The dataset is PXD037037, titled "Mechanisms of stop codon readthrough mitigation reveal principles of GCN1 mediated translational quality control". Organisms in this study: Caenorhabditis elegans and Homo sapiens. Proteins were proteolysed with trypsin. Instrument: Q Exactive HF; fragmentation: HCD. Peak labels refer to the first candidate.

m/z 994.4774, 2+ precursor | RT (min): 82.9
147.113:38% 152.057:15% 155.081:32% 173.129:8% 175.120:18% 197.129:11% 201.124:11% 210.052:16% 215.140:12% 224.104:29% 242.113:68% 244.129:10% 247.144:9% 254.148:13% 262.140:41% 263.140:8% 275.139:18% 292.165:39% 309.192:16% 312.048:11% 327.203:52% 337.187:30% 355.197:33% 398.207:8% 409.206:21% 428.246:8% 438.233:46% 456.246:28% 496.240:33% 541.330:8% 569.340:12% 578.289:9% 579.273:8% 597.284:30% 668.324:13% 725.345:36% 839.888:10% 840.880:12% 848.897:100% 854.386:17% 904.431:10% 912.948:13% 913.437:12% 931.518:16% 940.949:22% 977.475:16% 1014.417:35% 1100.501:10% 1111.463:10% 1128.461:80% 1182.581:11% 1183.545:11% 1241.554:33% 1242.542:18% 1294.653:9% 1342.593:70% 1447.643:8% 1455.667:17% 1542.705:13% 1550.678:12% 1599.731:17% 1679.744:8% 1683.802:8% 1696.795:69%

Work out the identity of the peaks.
- y(1), 147.11
- int PG, 155.08
- int SI-CO, 173.13
- int IT-H2O, 197.13
- int SI, 201.12
- int IT, 215.14
- int PGS-H2O, 224.10
- int PGS, 242.11
- y(2)-H2O, 244.13
- y(2), 262.14
- b(2)-NH3, 275.14
- b(2), 292.17
- int PGSI, 355.20
- y(3), 409.21
- int PGSIT, 456.25
- y(4), 496.24
- y(5)-H2O, 579.27
- y(5), 597.28
- y(6), 668.32
- y(7), 725.35
- y(16)-H2O++, 839.89
- y(16)++, 848.90
- y(8), 854.39
- y(17)-NH3++, 904.43
- y(17)++, 912.95
- y(9), 1014.42
- y(10), 1128.46
- y(11), 1241.55
- y(12), 1342.59
- y(13), 1455.67
- y(14), 1542.71
- y(15), 1599.73
- y(16)-NH3, 1679.74
- y(16), 1696.80

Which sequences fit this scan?
YKPGSITINC[Carbamidomethyl]EGATSFDK
Reliability: 0.99

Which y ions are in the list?
y1, y2, y3, y4, y5, y6, y7, y8, y9, y10, y11, y12, y13, y14, y15, y16 and y17.

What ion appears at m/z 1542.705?
The peak at m/z 1542.705 is the ion y(14), which here means the last 14 residues (SITINCEGATSFDK), charge 1+.